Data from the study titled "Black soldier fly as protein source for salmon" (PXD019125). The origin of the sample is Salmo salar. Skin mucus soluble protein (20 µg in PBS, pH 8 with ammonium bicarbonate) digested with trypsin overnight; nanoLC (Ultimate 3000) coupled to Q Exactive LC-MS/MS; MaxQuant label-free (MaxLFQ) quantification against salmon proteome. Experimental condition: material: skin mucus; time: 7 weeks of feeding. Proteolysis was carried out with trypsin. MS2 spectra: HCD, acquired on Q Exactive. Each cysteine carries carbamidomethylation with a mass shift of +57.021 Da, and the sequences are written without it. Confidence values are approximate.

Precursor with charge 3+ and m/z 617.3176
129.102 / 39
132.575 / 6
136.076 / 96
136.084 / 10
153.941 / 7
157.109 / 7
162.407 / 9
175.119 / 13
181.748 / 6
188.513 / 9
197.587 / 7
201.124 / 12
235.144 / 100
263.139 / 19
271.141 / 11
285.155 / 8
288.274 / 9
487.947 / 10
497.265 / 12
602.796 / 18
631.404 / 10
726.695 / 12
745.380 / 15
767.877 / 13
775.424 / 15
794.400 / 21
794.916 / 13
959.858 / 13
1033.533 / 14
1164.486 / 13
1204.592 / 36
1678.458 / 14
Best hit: VYVGNLGNSGNKTELER
Confidence in the match: good, 90%
Alternatives: nothing close
PTMs: none; Monoisotopic mass: 1848.9330 Da; Precursor mass error: -1.1 ppm; Intensity explained: 60%; Neutral mass: 1848.931 Da
Marked peaks:
136.076 immonium Y
157.109 y1-H2O
175.119 y1
235.144 a2
263.139 b2
271.141 int(VGN)
285.155 int(GNL)
602.796 y11++
775.424 y6
794.400 y15++
1033.533 y9
1204.592 y11